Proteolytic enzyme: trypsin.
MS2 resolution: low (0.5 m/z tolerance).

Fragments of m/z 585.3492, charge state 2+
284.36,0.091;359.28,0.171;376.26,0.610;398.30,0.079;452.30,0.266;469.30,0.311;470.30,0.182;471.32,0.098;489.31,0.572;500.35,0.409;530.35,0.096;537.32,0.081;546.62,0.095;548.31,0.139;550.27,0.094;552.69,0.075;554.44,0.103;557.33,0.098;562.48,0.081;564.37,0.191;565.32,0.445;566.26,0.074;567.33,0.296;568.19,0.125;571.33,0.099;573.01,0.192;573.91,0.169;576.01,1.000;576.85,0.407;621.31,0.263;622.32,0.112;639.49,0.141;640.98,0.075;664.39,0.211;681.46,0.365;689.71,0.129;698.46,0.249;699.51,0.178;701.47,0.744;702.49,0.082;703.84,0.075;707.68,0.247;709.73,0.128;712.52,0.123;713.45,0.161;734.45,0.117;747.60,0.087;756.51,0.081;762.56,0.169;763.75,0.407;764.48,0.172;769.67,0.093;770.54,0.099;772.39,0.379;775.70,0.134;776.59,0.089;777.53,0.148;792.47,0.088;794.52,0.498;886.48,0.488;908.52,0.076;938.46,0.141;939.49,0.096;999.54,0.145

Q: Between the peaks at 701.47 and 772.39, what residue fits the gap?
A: Gap: 70.92 | Match: alanine (A) | Residue mass: 71.04

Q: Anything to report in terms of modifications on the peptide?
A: None.

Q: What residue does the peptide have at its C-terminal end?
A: K, that is, lysine.

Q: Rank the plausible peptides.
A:
* GLLNAIVINDK 99%

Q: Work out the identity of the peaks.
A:
- b3, 284.36
- y3, 376.26
- b4, 398.30
- b5-NH3, 452.30
- b5, 469.30
- y4, 489.31
- y9 2+, 500.35
- a6, 554.44
- b6-H2O, 564.37
- b6-NH3, 565.32
- b6-NH3 iso1, 566.26
- y5-NH3, 571.33
- b7-NH3, 664.39
- b7, 681.46
- y6, 701.47
- y6 iso1, 702.49
- y7, 772.39
- b8-NH3, 777.53
- b8, 794.52
- y8, 886.48
- b9, 908.52
- y9, 999.54

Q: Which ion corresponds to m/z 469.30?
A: Peak m/z 469.30 -> b5: the first 5 residues (GLLNA), charge 1+.

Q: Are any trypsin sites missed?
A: None were missed.

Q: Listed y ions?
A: y3, y4, y6, y7, y8 and y9.

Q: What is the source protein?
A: Ornithine aminotransferase (A0A8W8IR71), residues 400 to 410; it is shared, with other genes numbering 3.